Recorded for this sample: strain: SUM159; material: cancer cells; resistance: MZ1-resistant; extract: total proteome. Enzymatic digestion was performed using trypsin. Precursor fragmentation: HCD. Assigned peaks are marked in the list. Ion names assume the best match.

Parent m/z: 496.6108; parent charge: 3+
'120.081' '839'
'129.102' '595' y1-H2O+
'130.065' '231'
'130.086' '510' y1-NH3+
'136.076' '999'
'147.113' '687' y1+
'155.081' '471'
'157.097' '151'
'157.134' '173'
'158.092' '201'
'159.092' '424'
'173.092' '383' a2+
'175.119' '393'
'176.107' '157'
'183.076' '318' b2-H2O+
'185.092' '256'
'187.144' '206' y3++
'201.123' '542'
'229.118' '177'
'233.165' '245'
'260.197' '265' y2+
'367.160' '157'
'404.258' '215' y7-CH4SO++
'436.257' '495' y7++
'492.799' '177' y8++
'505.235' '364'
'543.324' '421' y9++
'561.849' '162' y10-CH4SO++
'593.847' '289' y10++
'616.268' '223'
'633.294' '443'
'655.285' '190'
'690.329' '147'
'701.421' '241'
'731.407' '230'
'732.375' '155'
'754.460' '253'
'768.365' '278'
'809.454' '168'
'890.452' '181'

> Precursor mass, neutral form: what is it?
Applying (m/z − 1.00728) × 3 yields 1486.811 Da.

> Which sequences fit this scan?
- EATTTLHM(+15.99)LTLLK (99%)

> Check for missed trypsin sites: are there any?
None present.

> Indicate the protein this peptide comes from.
RRP12-like protein (RRP12, Q5JTH9), residues 300 to 312.

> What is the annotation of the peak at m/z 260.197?
For m/z 260.197, the assignment is y2+: the last 2 residues (LK), charge 1+.

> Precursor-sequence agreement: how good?
The deviation from the calculated m/z of 496.6094 is +2.7 ppm.